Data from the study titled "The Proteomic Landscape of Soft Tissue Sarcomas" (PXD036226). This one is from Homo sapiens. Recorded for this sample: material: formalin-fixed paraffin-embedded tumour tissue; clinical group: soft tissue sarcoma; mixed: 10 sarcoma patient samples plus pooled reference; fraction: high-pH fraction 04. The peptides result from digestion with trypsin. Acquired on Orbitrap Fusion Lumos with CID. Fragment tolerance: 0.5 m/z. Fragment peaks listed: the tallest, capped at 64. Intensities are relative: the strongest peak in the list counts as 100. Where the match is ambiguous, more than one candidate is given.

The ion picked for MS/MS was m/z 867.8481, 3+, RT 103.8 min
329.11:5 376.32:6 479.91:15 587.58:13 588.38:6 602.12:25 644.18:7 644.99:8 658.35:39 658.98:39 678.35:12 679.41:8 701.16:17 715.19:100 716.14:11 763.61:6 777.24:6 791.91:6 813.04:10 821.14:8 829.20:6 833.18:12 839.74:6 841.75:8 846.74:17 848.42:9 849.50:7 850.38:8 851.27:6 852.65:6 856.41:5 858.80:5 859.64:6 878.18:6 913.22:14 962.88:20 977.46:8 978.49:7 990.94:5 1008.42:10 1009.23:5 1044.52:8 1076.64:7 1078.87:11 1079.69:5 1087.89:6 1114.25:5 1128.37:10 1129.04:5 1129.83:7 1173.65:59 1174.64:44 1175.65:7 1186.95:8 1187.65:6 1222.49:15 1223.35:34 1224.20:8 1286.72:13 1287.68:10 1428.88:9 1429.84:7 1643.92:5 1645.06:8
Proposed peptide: [TMT6plex]-DLE[Methyl]K[TMT6plex]PFLLPVEAVYSVPGR, probability 0.65; [TMT6plex]-D[Methyl]LEK[TMT6plex]PFLLPVEAVYSVPGR, probability 0.25
Same sequence; the site is what is uncertain.
Source protein: Elongation factor Tu, mitochondrial (TUFM, P49411) | Measured neutral mass: 2600.522 Da
Labelled peaks (top candidate): {"329.11": "y3", "479.91": "b4++", "587.58": "y11++", "602.12": "b6++", "658.35": "b7++", "678.35": "y6", "715.19": "b8++", "763.61": "b9++", "813.04": "b10++", "848.42": "y8", "913.22": "b12++", "962.88": "b13++", "977.46": "y9", "1044.52": "b14++", "1076.64": "y10", "1078.87": "b15-H2O++", "1087.89": "b15++", "1128.37": "b16-H2O++", "1173.65": "y11", "1174.64": "y11 13C", "1286.72": "y12", "1287.68": "y12 13C", "1428.88": "b8", "1429.84": "b8 13C", "1643.92": "y15"}